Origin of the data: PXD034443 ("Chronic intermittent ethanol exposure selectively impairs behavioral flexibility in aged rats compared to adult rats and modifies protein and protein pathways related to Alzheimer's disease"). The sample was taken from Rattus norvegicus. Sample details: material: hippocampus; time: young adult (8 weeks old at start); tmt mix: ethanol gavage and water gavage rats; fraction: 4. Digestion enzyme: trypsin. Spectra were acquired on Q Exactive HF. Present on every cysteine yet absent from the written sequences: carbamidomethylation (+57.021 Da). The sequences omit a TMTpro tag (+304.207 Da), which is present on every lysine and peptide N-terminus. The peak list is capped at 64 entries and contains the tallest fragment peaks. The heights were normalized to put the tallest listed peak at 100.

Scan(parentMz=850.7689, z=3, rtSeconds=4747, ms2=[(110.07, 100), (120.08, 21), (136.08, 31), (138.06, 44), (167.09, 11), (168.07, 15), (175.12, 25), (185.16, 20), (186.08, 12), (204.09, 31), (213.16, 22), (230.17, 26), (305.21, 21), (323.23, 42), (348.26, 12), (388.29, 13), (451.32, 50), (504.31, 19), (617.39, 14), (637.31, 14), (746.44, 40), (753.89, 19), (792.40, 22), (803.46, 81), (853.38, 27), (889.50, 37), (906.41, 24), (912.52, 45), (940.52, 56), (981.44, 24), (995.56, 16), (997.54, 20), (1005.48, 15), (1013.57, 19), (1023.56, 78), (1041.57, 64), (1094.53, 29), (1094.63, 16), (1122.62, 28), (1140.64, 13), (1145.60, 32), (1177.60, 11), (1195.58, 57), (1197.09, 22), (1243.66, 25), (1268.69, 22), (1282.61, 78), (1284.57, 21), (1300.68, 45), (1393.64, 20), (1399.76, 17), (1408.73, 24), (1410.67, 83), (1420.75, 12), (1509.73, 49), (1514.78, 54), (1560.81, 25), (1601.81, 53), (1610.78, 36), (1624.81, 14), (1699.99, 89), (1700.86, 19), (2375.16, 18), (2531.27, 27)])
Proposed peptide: AQLEGHTVQSTLQSEEWFR
How sure: confident
Mods: only the fixed ones; Elemental formula: C106[13C]7H173N29[15N]2O36; Calculated monoisotopic mass: 2549.2835 Da; Precursor error: +0.5 ppm; Explained intensity: 52%; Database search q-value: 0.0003; Protein match: Neurofilament heavy polypeptide (Nefh, P16884); Residues: 272-290; Protein's organism: Rattus norvegicus
Peak identities: 175.12 (y(1)), 637.31 (y(4)), 853.38 (y(6)), 981.44 (y(7)), 1094.53 (y(8)), 1195.58 (y(9)), 1282.61 (y(10)), 1410.67 (y(11)), 1509.73 (y(12)), 1610.78 (y(13)), 504.31 (b(2)), 617.39 (b(3)), 746.44 (b(4)), 803.46 (b(5)), 940.52 (b(6)), 1041.57 (b(7)), 1140.64 (b(8)), 1268.69 (b(9)), 1393.64 (y(11)-NH3), 1023.56 (b(7)-H2O), 1122.62 (b(8)-H2O), 348.26 (a(1)), 912.52 (a(6)), 1013.57 (a(7)), 110.07 (immonium H), 120.08 (immonium F), 305.21 (intact tag)